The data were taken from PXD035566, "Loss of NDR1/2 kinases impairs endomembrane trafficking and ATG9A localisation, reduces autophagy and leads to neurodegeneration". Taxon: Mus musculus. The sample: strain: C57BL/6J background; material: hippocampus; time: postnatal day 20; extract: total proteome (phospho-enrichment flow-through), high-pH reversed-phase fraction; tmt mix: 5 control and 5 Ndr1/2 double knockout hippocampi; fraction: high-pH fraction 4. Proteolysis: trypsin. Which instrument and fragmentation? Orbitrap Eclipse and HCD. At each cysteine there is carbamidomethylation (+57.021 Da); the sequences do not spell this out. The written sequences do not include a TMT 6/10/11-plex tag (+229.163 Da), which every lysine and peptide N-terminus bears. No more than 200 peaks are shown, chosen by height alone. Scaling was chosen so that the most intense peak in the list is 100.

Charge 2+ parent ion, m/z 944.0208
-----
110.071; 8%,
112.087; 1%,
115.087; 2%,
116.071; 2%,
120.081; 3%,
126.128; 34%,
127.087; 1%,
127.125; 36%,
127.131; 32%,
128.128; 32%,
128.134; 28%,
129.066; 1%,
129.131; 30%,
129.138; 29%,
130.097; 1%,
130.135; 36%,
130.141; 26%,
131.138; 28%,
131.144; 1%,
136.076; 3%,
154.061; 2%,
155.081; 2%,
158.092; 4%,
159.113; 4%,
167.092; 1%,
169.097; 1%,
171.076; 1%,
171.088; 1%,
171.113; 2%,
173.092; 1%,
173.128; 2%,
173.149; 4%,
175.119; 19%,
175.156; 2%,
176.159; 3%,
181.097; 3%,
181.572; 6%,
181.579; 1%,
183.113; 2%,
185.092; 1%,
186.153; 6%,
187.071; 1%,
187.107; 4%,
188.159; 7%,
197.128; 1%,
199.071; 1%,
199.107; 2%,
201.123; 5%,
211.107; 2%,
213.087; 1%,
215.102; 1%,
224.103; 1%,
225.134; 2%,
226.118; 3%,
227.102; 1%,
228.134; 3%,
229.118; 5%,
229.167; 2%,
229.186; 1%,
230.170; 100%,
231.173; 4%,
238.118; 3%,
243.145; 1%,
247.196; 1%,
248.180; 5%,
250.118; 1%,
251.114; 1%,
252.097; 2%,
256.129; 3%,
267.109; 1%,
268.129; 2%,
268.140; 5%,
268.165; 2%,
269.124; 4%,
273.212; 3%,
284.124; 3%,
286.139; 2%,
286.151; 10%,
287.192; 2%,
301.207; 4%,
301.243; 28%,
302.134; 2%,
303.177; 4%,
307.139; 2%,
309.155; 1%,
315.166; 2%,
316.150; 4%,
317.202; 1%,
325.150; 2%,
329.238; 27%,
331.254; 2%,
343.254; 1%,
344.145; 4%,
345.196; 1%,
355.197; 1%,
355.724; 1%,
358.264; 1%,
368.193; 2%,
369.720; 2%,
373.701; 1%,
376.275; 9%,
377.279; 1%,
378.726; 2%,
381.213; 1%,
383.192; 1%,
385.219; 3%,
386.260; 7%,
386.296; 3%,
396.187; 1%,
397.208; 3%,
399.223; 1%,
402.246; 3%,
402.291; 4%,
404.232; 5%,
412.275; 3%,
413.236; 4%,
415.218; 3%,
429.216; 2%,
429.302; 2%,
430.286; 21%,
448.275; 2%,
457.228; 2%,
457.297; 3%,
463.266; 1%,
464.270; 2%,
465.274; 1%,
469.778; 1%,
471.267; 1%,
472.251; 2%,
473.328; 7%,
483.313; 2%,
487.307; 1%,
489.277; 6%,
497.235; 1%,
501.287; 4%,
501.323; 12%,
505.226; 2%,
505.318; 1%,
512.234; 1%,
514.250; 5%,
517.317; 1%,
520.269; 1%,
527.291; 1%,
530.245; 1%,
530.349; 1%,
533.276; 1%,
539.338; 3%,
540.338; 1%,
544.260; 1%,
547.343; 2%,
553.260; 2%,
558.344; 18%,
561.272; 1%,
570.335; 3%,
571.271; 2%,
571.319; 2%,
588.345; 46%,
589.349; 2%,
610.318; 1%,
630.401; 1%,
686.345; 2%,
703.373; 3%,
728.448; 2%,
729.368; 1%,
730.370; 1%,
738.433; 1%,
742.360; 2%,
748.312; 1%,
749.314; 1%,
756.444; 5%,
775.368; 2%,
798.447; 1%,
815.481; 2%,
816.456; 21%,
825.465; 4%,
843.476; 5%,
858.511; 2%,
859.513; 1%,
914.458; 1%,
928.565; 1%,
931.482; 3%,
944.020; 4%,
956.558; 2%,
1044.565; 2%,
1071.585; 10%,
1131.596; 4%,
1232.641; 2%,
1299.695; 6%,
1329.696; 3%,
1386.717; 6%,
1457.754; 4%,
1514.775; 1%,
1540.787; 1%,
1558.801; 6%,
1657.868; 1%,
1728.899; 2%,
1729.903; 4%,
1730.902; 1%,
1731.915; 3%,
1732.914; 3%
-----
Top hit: VTAGPTSLDLDVSVQR
ID confidence: 99%
Share of listed intensity explained: 78%; Protein match: Serine/threonine-protein kinase MRCK alpha (Cdc42bpa, Q3UU96); Position in protein: 418-433; Protein's organism: Mus musculus; Residues whose order the peaks leave open: none
Marked peaks: y1 = 175.119 | y2 = 303.177 | y3 = 402.246 | y4 = 489.277 | y5 = 588.345 | y6 = 703.373 | y7 = 816.456 | y8 = 931.482 | y9 = 1044.565 | y10 = 1131.596 | y11 = 1232.641 | y12 = 1329.696 | y13 = 1386.717 | y14 = 1457.754 | y15 = 1558.801 | b1 = 329.238 | b2 = 430.286 | b3 = 501.323 | b4 = 558.344 | b6 = 756.444 | b7 = 843.476 | b8 = 956.558 | b9 = 1071.585 | b11 = 1299.695 | y1-NH3 = 158.092 | y2-NH3 = 286.151 | y3-NH3 = 385.219 | y4-H2O = 471.267 | y4-NH3 = 472.251 | y5-H2O = 570.335 | y5-NH3 = 571.319 | y6-NH3 = 686.345 | y7-H2O = 798.447 | y8-NH3 = 914.458 | y15-H2O = 1540.787 | b2-H2O = 412.275 | b3-H2O = 483.313 | b6-H2O = 738.433 | b7-H2O = 825.465 | a1 = 301.243 | a2 = 402.291 | a3 = 473.328 | a4 = 530.349 | a6 = 728.448 | a7 = 815.481 | a8 = 928.565 | prec²⁺ = 944.020 | internal GP-CO = 127.087 | internal AG = 129.066 | internal GP = 155.081 | internal VS-CO = 159.113 | internal VS-H2O = 169.097 | internal PT-CO = 171.113 | internal TA = 173.092 | internal SL-CO = 173.128 | internal PT-H2O = 181.097 | internal SL-H2O = 183.113 | internal VS = 187.107 | internal PT = 199.107 | internal SL = 201.123 | internal DV = 215.102 | internal AGP = 226.118 | internal VQ = 228.134 | internal LD = 229.118 | internal GPT-H2O = 238.118 | internal GPT = 256.129 | internal PTS-H2O = 268.129 | internal DVS-H2O = 284.124 | internal PTS = 286.139 | internal DVS = 302.134 | internal SVQ = 315.166 | internal SLD = 316.150 | internal DLD = 344.145 | internal PTSL = 399.223 | internal LDVS = 415.218 | internal LDLD = 457.228 | internal PTSLD = 514.250 | immonium R-NH3 = 112.087 | cleaved tag = 230.170 | reporter = 126.128 | reporter = 127.125 | reporter = 127.131 | reporter = 128.128 | reporter = 128.134 | reporter = 129.131 | reporter = 129.138 | reporter = 130.135 | reporter = 130.141 | reporter = 131.138 | reporter = 131.144 | cleaved tag isotope = 231.173 | y5 isotope = 589.349